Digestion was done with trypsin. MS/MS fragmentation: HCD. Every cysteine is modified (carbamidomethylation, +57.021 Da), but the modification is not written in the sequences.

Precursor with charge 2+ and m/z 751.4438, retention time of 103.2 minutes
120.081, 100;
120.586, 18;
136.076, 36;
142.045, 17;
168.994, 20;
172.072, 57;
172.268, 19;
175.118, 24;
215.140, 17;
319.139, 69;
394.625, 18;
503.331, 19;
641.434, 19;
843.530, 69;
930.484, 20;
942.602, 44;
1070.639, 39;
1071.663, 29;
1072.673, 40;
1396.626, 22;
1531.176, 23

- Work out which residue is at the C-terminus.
  R, that is, arginine.

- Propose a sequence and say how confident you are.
  - GNFIQVVELLLTR | 99%

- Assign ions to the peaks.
  immonium F (120.081) | b2 (172.072) | y1 (175.118) | int. LT (215.140) | b3 (319.139) | y7 (843.530) | y8 (942.602)

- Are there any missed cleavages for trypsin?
  No site was missed.

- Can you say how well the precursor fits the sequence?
  Using the theoretical m/z of 751.4405, one obtains an error of +4.4 ppm.